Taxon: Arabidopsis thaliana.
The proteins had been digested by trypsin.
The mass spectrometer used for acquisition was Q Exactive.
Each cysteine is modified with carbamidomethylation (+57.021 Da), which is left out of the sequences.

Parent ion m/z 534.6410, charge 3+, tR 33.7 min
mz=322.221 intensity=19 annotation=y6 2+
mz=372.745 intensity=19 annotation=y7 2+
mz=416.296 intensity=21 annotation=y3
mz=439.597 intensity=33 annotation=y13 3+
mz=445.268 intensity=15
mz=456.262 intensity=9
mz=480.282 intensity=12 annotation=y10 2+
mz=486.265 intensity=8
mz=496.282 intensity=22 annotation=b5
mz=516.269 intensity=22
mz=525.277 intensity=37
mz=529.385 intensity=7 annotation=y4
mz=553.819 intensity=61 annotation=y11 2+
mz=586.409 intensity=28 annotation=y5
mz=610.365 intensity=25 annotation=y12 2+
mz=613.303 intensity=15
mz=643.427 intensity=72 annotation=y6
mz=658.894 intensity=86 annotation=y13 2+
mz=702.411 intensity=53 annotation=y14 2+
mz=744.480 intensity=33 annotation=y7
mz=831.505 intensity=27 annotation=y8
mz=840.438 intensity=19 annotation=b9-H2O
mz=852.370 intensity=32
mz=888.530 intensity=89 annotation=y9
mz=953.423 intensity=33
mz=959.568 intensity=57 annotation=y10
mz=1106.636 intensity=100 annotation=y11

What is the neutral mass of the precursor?
Applying (m/z − 1.00728) × 3 yields 1600.901 Da.

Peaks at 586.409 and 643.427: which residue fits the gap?
The residue matching the gap of 57.018 is glycine (G), residue mass 57.021.

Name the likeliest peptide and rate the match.
TPSPIFAGSTGGLLRK (99%)